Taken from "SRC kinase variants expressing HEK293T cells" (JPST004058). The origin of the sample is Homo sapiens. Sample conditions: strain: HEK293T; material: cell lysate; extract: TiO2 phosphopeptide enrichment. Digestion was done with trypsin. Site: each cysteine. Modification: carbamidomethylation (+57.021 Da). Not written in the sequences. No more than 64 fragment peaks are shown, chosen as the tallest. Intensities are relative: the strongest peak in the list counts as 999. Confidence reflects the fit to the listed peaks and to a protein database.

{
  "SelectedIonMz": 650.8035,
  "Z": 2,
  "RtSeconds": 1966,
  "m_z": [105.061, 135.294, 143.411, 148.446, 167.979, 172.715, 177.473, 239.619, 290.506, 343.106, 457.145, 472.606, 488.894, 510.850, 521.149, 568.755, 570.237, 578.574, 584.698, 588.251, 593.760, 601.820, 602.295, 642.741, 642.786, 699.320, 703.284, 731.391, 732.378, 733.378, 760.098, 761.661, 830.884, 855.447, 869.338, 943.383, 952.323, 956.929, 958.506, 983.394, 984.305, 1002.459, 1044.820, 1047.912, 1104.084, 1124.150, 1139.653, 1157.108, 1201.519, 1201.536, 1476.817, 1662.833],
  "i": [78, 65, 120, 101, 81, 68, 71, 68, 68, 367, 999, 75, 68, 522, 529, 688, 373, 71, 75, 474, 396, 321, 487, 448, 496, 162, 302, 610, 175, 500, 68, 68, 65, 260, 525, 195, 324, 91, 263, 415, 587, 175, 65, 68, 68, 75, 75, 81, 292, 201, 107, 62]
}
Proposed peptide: VY(+79.97)NIEFNPPK 0.90
Modifications: phosphorylation on Y2
Molecular formula: C58H86N13O19P
Theoretical neutral mass: 1299.5901 Da
Share of listed intensity explained: 19%
Backbone bonds with an ion: 4 of 9
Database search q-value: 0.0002
Taxon: Homo sapiens
Neutral mass: 1299.592 Da
Interpreted peaks:
958.506 → y8
1201.536 → y9
343.106 → b2
457.145 → b3
570.237 → b4
601.820 → parent-98^2